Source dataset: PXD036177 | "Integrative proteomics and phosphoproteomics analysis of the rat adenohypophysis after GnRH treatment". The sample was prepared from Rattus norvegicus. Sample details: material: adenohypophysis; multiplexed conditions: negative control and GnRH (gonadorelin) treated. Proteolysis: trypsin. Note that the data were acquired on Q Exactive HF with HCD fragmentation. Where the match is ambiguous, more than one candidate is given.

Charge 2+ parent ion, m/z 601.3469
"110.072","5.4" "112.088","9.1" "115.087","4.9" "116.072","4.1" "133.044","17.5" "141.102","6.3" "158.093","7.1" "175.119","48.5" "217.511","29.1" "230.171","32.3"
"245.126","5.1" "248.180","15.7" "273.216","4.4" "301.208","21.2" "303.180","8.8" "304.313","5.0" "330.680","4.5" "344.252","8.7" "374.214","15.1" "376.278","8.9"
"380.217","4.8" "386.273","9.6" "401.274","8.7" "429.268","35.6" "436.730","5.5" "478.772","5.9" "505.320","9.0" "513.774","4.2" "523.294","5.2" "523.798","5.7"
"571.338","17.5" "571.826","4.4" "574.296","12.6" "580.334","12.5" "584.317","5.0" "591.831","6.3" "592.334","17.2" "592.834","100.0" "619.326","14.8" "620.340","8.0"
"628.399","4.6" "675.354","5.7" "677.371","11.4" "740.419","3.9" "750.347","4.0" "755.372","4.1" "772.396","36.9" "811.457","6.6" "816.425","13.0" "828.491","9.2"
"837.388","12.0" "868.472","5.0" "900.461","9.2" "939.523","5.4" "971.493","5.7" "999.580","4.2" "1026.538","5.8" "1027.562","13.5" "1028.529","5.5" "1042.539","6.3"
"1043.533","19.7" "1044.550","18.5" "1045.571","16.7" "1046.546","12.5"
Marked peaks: 112.088 is imm R-NH3, 158.093 is y1-NH3, 175.119 is y1, 230.171 is tag ion, 374.214 is y3, 386.273 is b1, 478.772 is b6++, 574.296 is y5, 592.334 is p-H2O++, 592.834 is p-NH3++, 628.399 is b3, 811.457 is b5-NH3, 816.425 is y7, 828.491 is b5, 939.523 is b6-NH3, 999.580 is a7, 1027.562 is b7
Top hit: [+229.1629]-RLEAEQAR
How sure: good, 90%
Molecular formula: C47[13C]4H89N16[15N]O16
Calculated monoisotopic mass: 1200.6778 Da
Precursor error: +1.2 ppm
Explained intensity: 40%
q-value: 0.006
Order taken from the database: L2-E3, A4-E5